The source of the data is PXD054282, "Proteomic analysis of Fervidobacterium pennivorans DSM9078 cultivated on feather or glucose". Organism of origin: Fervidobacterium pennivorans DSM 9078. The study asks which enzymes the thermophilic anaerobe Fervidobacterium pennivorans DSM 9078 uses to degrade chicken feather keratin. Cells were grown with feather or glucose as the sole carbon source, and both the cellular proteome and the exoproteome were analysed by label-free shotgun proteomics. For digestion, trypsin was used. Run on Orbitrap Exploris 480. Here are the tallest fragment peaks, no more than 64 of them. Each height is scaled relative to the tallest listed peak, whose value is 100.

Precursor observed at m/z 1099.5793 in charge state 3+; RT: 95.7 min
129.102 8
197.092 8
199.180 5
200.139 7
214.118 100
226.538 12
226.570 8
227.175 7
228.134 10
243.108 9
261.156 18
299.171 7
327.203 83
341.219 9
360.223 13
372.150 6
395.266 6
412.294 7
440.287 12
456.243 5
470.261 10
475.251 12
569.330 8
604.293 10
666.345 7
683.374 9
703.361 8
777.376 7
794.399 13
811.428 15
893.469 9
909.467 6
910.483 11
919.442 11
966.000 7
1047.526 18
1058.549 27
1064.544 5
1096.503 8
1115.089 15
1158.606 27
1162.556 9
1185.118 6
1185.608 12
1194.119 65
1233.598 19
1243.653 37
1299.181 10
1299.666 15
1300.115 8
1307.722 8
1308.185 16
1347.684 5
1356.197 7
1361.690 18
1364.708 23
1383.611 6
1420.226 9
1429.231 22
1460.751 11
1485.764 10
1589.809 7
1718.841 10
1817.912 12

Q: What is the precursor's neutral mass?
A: Taking the proton mass 1.00728 off the m/z and then multiplying by 3 gives 3295.716 Da.

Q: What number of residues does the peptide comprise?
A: Length: 30 residues.

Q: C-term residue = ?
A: K, lysine.

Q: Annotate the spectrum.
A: 129.10: y1-H2O, 197.09: b2-NH3, 199.18: int(LL-CO), 200.14: int(KA), 214.12: b2, 227.18: int(LL), 228.13: int(NL), 243.11: int(NQ), 261.16: y2, 299.17: int(QVA), 327.20: b3, 341.22: int(NLL), 360.22: y3, 372.15: int(ENQ), 412.29: a4, 440.29: b4, 470.26: int(NLLE), 475.25: y4, 569.33: b5, 604.29: y5, 666.35: b6-NH3, 683.37: b6, 703.36: y6, 794.40: b7-NH3, 811.43: b7, 893.47: b8-NH3, 909.47: y16²⁺, 919.44: y8, 966.00: y17²⁺, 1047.53: y9, 1058.55: y19²⁺, 1115.09: y20²⁺, 1158.61: y21²⁺, 1162.56: y10, 1185.12: y22-H2O²⁺, 1185.61: y22-NH3²⁺, 1194.12: y22²⁺, 1233.60: y11, 1243.65: y23²⁺, 1299.18: y24-NH3²⁺, 1356.20: y25-NH3²⁺, 1361.69: y12, 1364.71: y25²⁺, 1420.23: y26-H2O²⁺, 1429.23: y26²⁺, 1460.75: y13, 1485.76: y27²⁺, 1589.81: y14, 1718.84: y15, 1817.91: y16

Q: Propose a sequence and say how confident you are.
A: VNLLENQVASLGQIVEEVKADKSEVEDVNK
Assignment confidence: confident, 99%
Lower-ranked matches: none

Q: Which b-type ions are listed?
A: b2, b3, b4, b5, b6 and b7.

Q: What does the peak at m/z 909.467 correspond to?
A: m/z 909.467 = y16²⁺; the last 16 residues (VEEVKADKSEVEDVNK), charge 2+.

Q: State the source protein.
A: S-layer protein (Ferpe_1923, H9UEM9), residues 359 to 388.

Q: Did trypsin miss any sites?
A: The count is 2, after K19 and K22.